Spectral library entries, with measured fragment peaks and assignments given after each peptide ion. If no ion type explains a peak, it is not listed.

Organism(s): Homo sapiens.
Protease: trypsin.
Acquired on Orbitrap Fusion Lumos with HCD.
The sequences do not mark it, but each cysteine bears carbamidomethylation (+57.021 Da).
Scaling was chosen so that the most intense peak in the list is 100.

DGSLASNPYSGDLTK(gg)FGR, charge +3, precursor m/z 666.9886
```
1354.673 <47> [y11]
1257.620 <29> [y10]
1094.561 <88> [y9]
1007.529 <45> [y8]
950.504 <16> [y7]
835.479 <15> [y6]
778.378 <12> [y13++]
734.868 <10> [y12++]
722.392 <29> [y5]
677.842 <100> [y11++]
668.835 <14> [y11-H2O++]
621.347 <19> [y4]
547.780 <7> [y9++]
444.212 <7> [b5]
426.202 <9> [b5-H2O]
379.208 <23> [y3]
355.163 <13> [b4-H2O]
261.124 <11> [internal PY]
260.087 <43> [b3]
242.077 <17> [b3-H2O]
233.128 <18> [internal PY-CO]
232.140 <12> [y2]
202.081 <10> [internal SN]
173.055 <13> [b2]
```
How sure: confident, 99%

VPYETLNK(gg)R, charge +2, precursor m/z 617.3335
```
1037.532 <100> [y7]
874.470 <60> [y6]
745.428 <56> [y5]
567.795 <56> [y8++]
136.075 <58> [immonium Y]
```
How sure: confident, 99%